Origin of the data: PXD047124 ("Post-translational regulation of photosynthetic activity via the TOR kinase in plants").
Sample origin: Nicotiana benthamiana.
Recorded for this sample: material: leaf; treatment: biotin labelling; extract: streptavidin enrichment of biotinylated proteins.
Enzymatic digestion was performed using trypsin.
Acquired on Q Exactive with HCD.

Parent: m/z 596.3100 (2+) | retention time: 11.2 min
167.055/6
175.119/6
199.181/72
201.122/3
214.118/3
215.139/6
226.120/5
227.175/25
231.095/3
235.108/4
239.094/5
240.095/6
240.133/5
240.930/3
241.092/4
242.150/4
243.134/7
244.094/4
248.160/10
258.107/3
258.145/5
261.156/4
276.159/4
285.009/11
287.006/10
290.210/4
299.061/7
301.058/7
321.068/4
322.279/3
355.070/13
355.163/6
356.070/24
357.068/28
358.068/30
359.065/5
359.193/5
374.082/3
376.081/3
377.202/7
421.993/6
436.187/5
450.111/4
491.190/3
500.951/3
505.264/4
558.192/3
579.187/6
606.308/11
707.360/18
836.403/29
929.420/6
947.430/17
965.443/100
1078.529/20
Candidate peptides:
  IIEETTQETK (confidence 99%)
Molecular formula: C50H86N12O21
Calculated mass: 1190.6030 Da
Precursor error: +2.0 ppm
Share of listed intensity explained: 56%
Backbone bonds with an ion: 8 of 9
Order not shown by the fragments: T9-K10
Ion assignments:
y8: 965.443
a2: 199.181
y7: 836.403
b2: 227.175
y9: 1078.529
y6: 707.360
y8-H2O: 947.430
y5: 606.308
y2: 248.160
internal IE: 243.134
y3: 377.202
internal IE-CO: 215.139
y3-H2O: 359.193
y4: 505.264
internal QE: 258.107
internal ET: 231.095